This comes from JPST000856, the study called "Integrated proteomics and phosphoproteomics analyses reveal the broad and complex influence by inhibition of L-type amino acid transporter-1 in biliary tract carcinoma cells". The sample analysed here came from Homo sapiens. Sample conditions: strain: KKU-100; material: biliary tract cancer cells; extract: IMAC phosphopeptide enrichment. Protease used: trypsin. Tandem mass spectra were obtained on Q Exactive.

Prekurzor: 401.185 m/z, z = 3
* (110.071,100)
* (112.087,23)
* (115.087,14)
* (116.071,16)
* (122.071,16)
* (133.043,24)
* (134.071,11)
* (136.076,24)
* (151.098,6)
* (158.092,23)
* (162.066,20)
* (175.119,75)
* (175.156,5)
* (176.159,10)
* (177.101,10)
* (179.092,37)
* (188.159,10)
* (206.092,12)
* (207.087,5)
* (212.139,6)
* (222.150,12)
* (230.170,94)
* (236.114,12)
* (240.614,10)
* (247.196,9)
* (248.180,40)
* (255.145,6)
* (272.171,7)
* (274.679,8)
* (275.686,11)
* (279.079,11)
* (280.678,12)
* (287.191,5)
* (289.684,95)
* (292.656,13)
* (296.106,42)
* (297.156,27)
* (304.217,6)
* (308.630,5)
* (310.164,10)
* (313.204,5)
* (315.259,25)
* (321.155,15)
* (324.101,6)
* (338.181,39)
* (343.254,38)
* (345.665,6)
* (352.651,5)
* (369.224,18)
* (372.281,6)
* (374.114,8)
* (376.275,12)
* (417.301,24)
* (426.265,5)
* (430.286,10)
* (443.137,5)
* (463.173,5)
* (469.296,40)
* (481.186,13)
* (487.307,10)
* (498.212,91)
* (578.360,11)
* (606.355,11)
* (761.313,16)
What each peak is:
175.119  y1 +R
338.181  y2 +Y
498.212  y3 +C[Carbamidomethyl]
343.254  b1 +[TMT6plex]-L
158.092  y1-NH3
321.155  y2-NH3
481.186  y3-NH3
352.651  y5-H3PO4++
761.313  y6-H3PO4
469.296  b3-H3PO4
606.355  b4-H3PO4
315.259  a1
372.281  a2
110.071  imm(H)
112.087  imm(R-NH3)
133.043  imm(C(cam))
136.076  imm(Y)
230.170  whole tag
Hits:
1. [TMT6plex]-LGS[Phospho]HC[Carbamidomethyl]YR	0.99
Modified residues: a TMT 6/10/11-plex tag on the N-terminus, phosphorylation on S3 and carbamidomethylation on C5
Intensity explained: 51%
Source protein: Solute carrier family 45 member 4 (SLC45A4, Q5BKX6)
Location: 433-439
Taxon: Homo sapiens
Measured neutral mass: 1200.533 Da